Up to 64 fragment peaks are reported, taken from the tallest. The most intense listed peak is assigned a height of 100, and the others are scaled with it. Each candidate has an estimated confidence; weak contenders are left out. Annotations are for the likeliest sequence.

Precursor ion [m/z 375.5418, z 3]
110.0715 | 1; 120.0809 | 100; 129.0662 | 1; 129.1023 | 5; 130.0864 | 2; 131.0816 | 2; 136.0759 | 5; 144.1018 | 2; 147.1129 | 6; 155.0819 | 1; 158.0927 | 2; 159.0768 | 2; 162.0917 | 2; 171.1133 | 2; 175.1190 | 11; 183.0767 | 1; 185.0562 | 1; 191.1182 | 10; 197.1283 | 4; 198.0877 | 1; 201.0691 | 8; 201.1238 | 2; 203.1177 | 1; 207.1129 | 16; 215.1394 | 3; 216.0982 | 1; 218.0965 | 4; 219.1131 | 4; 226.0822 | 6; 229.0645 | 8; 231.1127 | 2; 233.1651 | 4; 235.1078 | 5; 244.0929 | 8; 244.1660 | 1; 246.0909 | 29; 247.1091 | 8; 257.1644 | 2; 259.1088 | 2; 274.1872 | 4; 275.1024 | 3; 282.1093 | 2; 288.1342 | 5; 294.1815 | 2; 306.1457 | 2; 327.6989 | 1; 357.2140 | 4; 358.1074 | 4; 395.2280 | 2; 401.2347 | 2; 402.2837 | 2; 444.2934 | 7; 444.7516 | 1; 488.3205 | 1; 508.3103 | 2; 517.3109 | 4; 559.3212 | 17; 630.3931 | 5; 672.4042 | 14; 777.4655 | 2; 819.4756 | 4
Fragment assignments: y1 = 175.1190, y2 = 274.1872, y3 = 444.2934, y4 = 559.3212, y5 = 672.4042, y6 = 819.4756, b2 = 219.1131, b3 = 306.1457, y1-NH3 = 158.0927, y2-NH3 = 257.1644, y5-H2O²⁺ = 327.6989, y6-H2O²⁺ = 401.2347, y7-H2O²⁺ = 444.7516, b3-H2O = 288.1342, a2 = 191.1182, AS-CO internal = 131.0816, AS internal = 159.0768, SF-CO internal = 207.1129, SF internal = 235.1078, imm F = 120.0809
First choice: FASFIDK(+42.01)VR (very likely, 90%)
Modifications: acetylation on K7 | Precursor error: +0.9 ppm | Explained intensity: 57% | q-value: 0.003 | Residues the ladder does not order: F1-A2

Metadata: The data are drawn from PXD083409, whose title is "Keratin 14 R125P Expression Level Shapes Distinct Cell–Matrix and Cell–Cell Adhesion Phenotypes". Species: Homo sapiens. The digesting enzyme was trypsin. Data acquired on Q Exactive HF.